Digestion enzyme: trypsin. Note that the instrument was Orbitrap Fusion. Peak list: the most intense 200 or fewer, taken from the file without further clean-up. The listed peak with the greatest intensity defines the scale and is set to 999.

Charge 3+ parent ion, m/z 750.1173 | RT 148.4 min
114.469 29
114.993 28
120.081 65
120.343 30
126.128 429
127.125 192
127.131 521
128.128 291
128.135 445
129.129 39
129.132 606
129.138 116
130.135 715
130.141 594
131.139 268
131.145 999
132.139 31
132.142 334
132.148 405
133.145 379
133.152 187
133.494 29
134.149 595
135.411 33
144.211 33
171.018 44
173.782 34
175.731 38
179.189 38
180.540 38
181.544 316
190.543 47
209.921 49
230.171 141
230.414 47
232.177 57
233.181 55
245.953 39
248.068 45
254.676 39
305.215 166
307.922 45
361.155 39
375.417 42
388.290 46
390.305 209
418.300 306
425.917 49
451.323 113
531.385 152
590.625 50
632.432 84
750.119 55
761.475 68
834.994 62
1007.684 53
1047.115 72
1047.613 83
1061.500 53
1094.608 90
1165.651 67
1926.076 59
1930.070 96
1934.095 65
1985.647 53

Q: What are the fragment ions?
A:
451.323,y1 +K[TMTpro]
418.300,b1 +[TMTpro]-I
531.385,b2 +I
632.432,b3 +T
761.475,b4 +E
1094.608,b7 +GFE
1165.651,b8 +A
834.994,b10^2 +AK[TMTpro]
390.305,a1
750.119,parent^3
120.081,Imm-F
305.215,cleaved tag
126.128,reporter
127.125,reporter
127.131,reporter
128.128,reporter
128.135,reporter
129.129,reporter
129.132,reporter
129.138,reporter
130.135,reporter
130.141,reporter
131.139,reporter
131.145,reporter
132.139,reporter
132.142,reporter
132.148,reporter
133.145,reporter
133.152,reporter
134.149,reporter

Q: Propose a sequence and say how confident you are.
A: [TMTpro]-IITEGFEAAK[TMTpro]EK[TMTpro]
ID confidence: 99%

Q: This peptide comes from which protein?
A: T-complex protein 1 subunit zeta (Cct6a, P80317), residues 118 to 129.